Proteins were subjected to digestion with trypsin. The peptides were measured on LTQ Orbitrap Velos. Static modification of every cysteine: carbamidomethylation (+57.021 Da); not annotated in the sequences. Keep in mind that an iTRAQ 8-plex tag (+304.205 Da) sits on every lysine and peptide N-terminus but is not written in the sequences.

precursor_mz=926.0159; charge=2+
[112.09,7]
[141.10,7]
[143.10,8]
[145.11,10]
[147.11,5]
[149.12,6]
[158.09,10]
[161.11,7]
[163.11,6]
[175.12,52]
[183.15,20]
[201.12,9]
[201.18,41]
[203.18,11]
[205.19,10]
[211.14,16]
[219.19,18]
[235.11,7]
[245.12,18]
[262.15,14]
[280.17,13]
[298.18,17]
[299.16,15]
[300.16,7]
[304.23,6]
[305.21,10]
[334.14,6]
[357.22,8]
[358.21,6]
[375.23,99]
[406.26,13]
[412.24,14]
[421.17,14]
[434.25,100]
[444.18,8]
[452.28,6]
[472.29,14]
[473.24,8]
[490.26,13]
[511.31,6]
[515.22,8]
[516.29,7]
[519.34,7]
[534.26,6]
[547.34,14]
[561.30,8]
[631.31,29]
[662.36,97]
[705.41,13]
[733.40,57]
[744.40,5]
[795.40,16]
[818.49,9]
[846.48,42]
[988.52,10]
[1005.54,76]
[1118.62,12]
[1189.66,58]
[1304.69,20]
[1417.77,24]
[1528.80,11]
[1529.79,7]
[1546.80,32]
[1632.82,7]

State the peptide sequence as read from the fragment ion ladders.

The neutral mass calculated from the precursor m/z 926.0159 and charge 2+ is 1850.017 Da.

y series, reading in from the C-terminus, initial value water plus a proton (19.018):
y1 175.12: +156.10 = R
y2 262.15: +87.03 = S
y3 375.23: +113.08 = L/I
y4 490.26: +115.03 = D
y5 561.30: +71.04 = A
y7 795.40: +234.10 = a gap (could be A + Y, or F + S, or H + P, in either order)
y9 1005.54: +210.14 = a gap (could be L/I + P, in either order)
y10 1118.62: +113.08 = L/I
y11 1189.66: +71.04 = A
y12 1304.69: +115.03 = D
y13 1417.77: +113.08 = L/I
The whole peptide (MH+) lies 433.25 above the last y ion, matching E with the terminal +304.21

b ions, from the N-terminus, starting at a proton (1.007):
b1 434.25: +433.24 = E with the terminal +304.21
b2 547.34: +113.09 = L/I
b3 662.36: +115.02 = D
b4 733.40: +71.04 = A
b5 846.48: +113.08 = L/I

Putting the steps together: ELDAL<gap 210.14><gap 234.10>ADLSR. This is not a full sequence. Mass does not tell L from I, so L stands for either.

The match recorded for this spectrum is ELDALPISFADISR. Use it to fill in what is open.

Gap 210.14 -> PI (210.137)
Gap 234.10 -> SF (234.100)
Whole peptide: calculated 1850.009 Da, measured 1850.017.

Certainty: high, 99%
Annotation: 175.12 (y1) | 262.15 (y2) | 375.23 (y3) | 490.26 (y4) | 561.30 (y5) | 795.40 (y7) | 1005.54 (y9) | 1118.62 (y10) | 1189.66 (y11) | 1304.69 (y12) | 1417.77 (y13) | 434.25 (b1) | 547.34 (b2) | 662.36 (b3) | 733.40 (b4) | 846.48 (b5) | 158.09 (y1-NH3) | 245.12 (y2-NH3) | 357.22 (y3-H2O) | 358.21 (y3-NH3) | 473.24 (y4-NH3) | 988.52 (y9-NH3) | 406.26 (a1) | 519.34 (a2) | 705.41 (a4) | 818.49 (a5) | 183.15 (internal LP-CO) | 201.12 (internal IS) | 211.14 (internal LP) | 235.11 (internal SF) | 280.17 (internal PIS-H2O) | 298.18 (internal PIS) | 300.16 (internal LDA) | 334.14 (internal FAD) | 421.17 (internal SFAD) | 631.31 (internal PISFAD) | 112.09 (Imm-R-NH3)